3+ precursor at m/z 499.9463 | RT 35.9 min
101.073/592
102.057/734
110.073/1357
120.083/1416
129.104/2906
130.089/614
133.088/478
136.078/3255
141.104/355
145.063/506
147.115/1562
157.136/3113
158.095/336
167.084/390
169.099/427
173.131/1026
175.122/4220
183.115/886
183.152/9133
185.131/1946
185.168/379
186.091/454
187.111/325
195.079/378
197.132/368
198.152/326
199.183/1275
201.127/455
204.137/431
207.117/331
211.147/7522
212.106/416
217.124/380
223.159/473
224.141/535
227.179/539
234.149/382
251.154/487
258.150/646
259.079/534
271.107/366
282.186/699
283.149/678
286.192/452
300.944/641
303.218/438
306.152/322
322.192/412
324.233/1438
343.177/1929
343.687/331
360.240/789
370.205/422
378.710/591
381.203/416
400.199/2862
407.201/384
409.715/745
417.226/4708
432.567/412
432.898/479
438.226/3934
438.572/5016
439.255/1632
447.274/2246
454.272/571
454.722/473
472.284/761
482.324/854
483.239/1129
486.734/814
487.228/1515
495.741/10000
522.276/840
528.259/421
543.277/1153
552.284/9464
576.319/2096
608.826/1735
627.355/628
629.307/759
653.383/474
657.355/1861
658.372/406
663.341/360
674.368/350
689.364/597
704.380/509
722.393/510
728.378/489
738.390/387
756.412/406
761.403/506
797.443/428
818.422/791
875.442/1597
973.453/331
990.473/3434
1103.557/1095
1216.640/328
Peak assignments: y1 +R at 175.12; y2 +K at 303.22; y3 +G at 360.24; y4 +S at 447.27; y4^2 at 224.14; y5 +E at 576.32; y6 +Q at 704.38; y7 +G at 761.40; y7^2 at 381.20; y8 +G at 818.42; y8^2 at 409.72; y9 +G at 875.44; y9^2 at 438.23; y10 +N[Deamidated] at 990.47; y10^2 at 495.74; y11 +L at 1103.56; y11^2 at 552.28; y12 +L at 1216.64; y12^2 at 608.83; y13^2 +P at 657.36; y13^3 at 438.57; b2 +LA at 185.13; b3 +P at 282.19; y1-17 at 158.10; y2-17 at 286.19; y6-18^2 at 343.69; y10-17 at 973.45; y10-18^2 at 486.73; y10-17^2 at 487.23; y11-18^2 at 543.28; a2 at 157.14; internal AP-28 at 141.10; internal SG at 145.06; internal AP at 169.10; internal PL-28 at 183.15; internal GQ at 186.09; internal LL-28 at 199.18; internal PL at 211.15; internal LL at 227.18; internal PLL at 324.23; imm(Q) at 101.07; imm(E) at 102.06
Shortlist: {"LAPLLN[Deamidated]GGGQESGKR": "99%"}
Elemental formula: C63H108N20O22
Precursor mass error: +14.9 ppm
Intensity explained: 65%
Bond coverage: 13 of 14
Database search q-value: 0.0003
Precursor neutral mass: 1496.817 Da

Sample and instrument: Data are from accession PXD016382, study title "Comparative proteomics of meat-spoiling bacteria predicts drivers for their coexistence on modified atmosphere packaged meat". Five meat-spoiling bacteria (Brochothrix thermosphacta and four lactic acid bacteria of the genera Carnobacterium and Leuconostoc) were grown in a meat simulation medium under constant aeration with air, 100% N2, 30% CO2/70% O2 or 30% CO2/70% N2. The study asks how oxygen and carbon dioxide reshape each species' proteome, using label-free quantitative proteomics of exponential-phase cells from triplicate cultures. Sample conditions: material: bacterial cells; medium: meat simulation medium; time: exponential growth phase. The peptides come from proteins digested with trypsin. Fragmentation: HCD; instrument: Q Exactive HF-X.